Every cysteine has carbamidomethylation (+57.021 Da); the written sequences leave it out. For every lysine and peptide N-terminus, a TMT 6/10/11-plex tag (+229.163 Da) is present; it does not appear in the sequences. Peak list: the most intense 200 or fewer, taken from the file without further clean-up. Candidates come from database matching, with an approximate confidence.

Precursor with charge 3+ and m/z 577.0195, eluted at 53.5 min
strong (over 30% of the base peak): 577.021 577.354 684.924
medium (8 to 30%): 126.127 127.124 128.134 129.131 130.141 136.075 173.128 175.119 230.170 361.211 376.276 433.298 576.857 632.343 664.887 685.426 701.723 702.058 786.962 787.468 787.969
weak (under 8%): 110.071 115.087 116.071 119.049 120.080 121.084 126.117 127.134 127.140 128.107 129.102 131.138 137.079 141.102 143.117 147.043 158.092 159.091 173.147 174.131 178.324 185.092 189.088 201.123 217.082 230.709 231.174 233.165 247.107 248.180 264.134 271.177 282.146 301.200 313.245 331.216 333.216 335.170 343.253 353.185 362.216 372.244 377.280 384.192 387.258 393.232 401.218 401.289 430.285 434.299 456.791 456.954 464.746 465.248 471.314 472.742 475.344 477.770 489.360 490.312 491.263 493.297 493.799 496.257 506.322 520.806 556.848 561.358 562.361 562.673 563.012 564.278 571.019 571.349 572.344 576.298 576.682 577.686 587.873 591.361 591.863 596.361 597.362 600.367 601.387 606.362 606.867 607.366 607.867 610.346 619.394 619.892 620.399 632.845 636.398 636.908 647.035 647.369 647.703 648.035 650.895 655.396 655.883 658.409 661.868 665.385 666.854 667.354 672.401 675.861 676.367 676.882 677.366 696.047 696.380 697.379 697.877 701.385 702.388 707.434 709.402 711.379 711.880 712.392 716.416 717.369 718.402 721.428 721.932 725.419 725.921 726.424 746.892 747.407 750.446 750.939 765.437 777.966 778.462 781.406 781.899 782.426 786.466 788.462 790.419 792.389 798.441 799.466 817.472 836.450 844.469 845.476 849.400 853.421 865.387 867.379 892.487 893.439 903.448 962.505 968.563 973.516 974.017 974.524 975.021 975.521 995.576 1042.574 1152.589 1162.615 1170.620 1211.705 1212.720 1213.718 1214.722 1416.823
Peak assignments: [(126.117, "reporter ion"), (126.127, "reporter ion"), (127.124, "reporter ion"), (127.134, "reporter ion"), (128.134, "reporter ion"), (129.131, "reporter ion"), (130.141, "reporter ion"), (131.138, "reporter ion"), (158.092, "y1-NH3"), (175.119, "y1"), (230.170, "whole tag"), (231.174, "whole tag M+1"), (271.177, "y2-NH3"), (333.216, "a1"), (361.211, "b1"), (362.216, "b1 M+1"), (401.289, "y3"), (456.791, "b4(2+)"), (456.954, "y10(3+)"), (506.322, "b5(2+)"), (556.848, "b6(2+)"), (571.019, "precursor-H2O(3+)"), (571.349, "precursor-H2O(3+) M+1"), (577.021, "precursor(3+)"), (577.354, "precursor(3+) M+1"), (577.686, "precursor(3+) M+2"), (587.873, "y8(2+)"), (591.361, "b7-H2O(2+)"), (591.863, "b7-H2O(2+) M+1"), (600.367, "b7(2+)"), (636.398, "y9(2+)"), (655.883, "b8-H2O(2+)"), (664.887, "b8(2+)"), (665.385, "b8(2+) M+1"), (684.924, "y10(2+)"), (685.426, "y10(2+) M+1"), (701.385, "y6-NH3"), (718.402, "y6"), (721.428, "b9(2+)"), (721.932, "b9(2+) M+1"), (777.966, "b10(2+)"), (778.462, "b10(2+) M+1"), (799.466, "y7-H2O"), (817.472, "y7")]
Proposed sequence: MPPKVTSELLR
Estimated confidence: very strong
PTMs: only the fixed ones | Calculated monoisotopic mass: 1728.0374 Da | Bonds covered: 10 of 10 | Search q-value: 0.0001 | Organism: Homo sapiens | Order taken from the database: none

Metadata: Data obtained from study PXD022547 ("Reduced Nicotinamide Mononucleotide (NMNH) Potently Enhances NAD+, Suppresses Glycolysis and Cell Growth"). Material from Homo sapiens was analysed. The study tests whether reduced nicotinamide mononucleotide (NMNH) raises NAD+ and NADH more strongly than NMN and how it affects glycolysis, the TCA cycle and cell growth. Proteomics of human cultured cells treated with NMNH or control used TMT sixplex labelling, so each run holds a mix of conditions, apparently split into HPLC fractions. Sample details: material: cultured cells. The digest was prepared with trypsin. Tandem mass spectra were obtained on Orbitrap Fusion Lumos by means of HCD fragmentation.